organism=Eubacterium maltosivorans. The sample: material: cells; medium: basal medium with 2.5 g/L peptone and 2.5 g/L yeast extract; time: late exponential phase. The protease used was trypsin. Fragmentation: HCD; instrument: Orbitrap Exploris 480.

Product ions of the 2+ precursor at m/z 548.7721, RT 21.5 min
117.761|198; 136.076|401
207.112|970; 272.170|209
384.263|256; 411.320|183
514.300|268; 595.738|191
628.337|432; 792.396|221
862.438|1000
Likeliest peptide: SFAYNELPR
How sure: 99%
Modifications: none | Elemental formula: C50H73N13O15 | Precursor mass error: -4.8 ppm | Matched intensity: 76% | Protein: Patatin family protein (CPZ25_015930, A0A4P9CAU9) | Protein positions: 89-97 | Protein's organism: Eubacterium maltosivorans | Precursor neutral mass: 1095.530 Da
Assigned peaks: 136.076: imm. Y | 207.112: a2 | 272.170: y2 | 514.300: y4 | 628.337: y5 | 862.438: y7